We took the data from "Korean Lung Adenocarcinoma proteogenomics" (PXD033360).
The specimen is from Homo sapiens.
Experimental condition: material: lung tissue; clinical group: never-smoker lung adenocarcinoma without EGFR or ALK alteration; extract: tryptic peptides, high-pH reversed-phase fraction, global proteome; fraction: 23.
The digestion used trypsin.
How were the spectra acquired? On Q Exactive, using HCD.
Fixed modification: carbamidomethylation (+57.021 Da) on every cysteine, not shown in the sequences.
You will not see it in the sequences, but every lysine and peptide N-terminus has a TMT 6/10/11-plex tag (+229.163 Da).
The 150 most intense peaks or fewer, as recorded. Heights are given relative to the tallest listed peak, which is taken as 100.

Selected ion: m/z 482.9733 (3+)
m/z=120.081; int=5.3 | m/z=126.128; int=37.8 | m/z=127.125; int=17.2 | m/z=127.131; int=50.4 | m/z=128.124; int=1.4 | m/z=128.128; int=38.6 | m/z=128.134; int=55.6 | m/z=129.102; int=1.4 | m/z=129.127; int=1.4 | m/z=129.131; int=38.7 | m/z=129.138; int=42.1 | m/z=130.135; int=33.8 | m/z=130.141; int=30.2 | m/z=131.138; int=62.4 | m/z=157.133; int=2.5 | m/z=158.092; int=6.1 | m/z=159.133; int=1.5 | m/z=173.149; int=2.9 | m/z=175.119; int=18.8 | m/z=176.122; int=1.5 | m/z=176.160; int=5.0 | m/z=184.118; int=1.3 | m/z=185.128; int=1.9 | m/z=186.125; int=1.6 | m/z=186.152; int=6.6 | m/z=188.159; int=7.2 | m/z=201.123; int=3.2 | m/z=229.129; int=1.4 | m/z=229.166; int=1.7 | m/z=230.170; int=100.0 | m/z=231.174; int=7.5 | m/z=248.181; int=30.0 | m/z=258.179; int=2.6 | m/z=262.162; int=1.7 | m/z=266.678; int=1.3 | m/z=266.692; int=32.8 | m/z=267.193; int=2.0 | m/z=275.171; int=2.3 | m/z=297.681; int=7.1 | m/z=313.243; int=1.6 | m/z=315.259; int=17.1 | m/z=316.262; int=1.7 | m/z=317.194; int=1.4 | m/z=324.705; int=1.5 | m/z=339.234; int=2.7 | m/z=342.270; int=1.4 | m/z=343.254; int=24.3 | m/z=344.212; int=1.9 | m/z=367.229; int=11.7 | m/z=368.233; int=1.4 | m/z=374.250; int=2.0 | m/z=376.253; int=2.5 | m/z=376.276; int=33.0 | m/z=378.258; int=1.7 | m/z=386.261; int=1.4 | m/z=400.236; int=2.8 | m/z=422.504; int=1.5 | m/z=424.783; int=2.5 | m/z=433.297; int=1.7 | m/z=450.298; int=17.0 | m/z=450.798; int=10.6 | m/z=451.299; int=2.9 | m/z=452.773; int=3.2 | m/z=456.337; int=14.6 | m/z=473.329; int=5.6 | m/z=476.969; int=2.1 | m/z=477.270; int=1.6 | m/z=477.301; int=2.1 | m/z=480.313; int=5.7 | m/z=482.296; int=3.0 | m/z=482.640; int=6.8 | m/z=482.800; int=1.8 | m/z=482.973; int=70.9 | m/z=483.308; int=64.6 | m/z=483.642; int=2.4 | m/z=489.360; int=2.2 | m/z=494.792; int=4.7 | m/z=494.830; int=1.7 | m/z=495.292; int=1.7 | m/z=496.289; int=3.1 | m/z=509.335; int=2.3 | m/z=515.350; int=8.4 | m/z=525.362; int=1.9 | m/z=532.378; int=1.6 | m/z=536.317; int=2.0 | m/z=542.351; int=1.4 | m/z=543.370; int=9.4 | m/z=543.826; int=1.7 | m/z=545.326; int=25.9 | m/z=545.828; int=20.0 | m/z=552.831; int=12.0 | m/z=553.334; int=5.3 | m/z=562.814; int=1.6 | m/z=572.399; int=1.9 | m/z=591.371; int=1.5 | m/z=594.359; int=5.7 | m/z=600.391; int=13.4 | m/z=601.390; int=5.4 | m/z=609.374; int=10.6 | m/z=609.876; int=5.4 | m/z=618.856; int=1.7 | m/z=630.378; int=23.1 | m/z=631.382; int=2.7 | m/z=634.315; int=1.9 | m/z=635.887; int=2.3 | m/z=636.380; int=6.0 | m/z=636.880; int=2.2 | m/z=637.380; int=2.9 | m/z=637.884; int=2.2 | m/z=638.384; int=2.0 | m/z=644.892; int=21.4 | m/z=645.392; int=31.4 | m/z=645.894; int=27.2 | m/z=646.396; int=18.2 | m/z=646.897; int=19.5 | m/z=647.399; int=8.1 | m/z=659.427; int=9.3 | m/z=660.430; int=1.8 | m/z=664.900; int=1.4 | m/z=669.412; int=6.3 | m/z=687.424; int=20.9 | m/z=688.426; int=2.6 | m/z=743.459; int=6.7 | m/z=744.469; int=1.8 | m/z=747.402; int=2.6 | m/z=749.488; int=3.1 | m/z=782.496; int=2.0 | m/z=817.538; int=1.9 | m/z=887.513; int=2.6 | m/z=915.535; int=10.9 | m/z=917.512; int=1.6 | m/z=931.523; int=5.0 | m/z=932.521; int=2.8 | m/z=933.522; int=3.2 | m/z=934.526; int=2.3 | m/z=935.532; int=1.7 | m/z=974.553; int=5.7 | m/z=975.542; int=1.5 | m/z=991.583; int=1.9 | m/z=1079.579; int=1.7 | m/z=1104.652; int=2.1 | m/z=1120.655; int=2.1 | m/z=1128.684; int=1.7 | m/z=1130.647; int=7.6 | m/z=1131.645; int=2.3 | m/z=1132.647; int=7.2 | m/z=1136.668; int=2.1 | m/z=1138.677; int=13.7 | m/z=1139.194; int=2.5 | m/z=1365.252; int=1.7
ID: LLSGSLDRK
Probability: 0.99
Mods: only the fixed ones; Formula: C58[13C]8H117N15[15N]2O18; Monoisotopic mass: 1445.8972 Da; Precursor mass error: +0.6 ppm; Matched intensity: 65%; Protein: U3 small nucleolar RNA-associated protein 15 homolog (UTP15, Q8TED0); Position in protein: 263-271; Measured neutral mass: 1445.898 Da
Ion assignments:
126.128,reporter
127.125,reporter
127.131,reporter
128.124,reporter
128.128,reporter
128.134,reporter
129.127,reporter
129.131,reporter
129.138,reporter
130.135,reporter
130.141,reporter
131.138,reporter
230.170,cleaved tag
231.174,cleaved tag 13C
258.179,y2-NH3²⁺
266.692,y2²⁺
267.193,y2²⁺ 13C
315.259,a1
316.262,a1 13C
343.254,b1
376.276,y1
452.773,y6²⁺
456.337,b2
476.969,precursor-H2O³⁺
477.301,precursor-H2O³⁺ 13C
482.973,precursor³⁺
483.308,precursor³⁺ 13C
483.642,precursor³⁺ 13C2
496.289,y7²⁺
515.350,y2-NH3
525.362,b3-H2O
532.378,y2
536.317,b8²⁺
543.370,b3
543.826,y8-H2O²⁺
552.831,y8²⁺
553.334,y8²⁺ 13C
572.399,a4
600.391,b4
601.390,b4 13C
630.378,y3-NH3
631.382,y3-NH3 13C
659.427,a5
660.430,a5 13C
669.412,b5-H2O
687.424,b5
688.426,b5 13C
743.459,y4-NH3
744.469,y4-NH3 13C
782.496,b6-H2O
887.513,y6-NH3
915.535,b7
974.553,y7-NH3
1104.652,y8